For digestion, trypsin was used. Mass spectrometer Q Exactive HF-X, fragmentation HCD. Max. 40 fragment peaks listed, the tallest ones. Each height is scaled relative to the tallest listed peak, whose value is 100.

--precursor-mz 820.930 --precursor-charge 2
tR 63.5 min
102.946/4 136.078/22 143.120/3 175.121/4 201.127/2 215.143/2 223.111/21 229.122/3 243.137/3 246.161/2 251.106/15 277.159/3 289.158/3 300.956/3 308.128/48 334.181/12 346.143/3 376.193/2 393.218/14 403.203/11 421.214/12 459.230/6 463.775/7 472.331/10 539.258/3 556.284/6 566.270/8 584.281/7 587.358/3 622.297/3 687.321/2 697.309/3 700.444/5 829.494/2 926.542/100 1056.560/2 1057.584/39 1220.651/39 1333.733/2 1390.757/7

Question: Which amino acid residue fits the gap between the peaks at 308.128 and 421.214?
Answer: Spacing 113.086 -> leucine or isoleucine (L/I), residue mass 113.084.

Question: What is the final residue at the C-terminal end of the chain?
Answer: Arginine, R.

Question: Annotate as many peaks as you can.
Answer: 136.078 (imm(Y)), 175.121 (y1), 201.127 (internal-LD-CO), 215.143 (internal-EL-CO), 223.111 (a2), 229.122 (internal-LD), 243.137 (internal-EL), 246.161 (y2), 251.106 (b2), 277.159 (internal-LY), 308.128 (b3), 334.181 (internal-YGL), 393.218 (a4), 403.203 (b4-H2O), 421.214 (b4), 463.775 (y8++), 472.331 (y4), 556.284 (a5), 566.270 (b5-H2O), 584.281 (b5), 587.358 (y5), 697.309 (b6-H2O), 700.444 (y6), 829.494 (y7), 926.542 (y8), 1057.584 (y9), 1220.651 (y10), 1333.733 (y11), 1390.757 (y12)

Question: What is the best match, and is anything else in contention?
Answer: SYGLYMPELDLLAR [0.99]

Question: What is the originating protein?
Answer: Thiol peroxidase (tpx, A0AAW8R965, Carnobacterium divergens), residues 113 to 126 (shared; other genes: 1).

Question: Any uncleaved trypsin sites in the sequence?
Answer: No missed cleavages.

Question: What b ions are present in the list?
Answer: b2, b3, b4 and b5.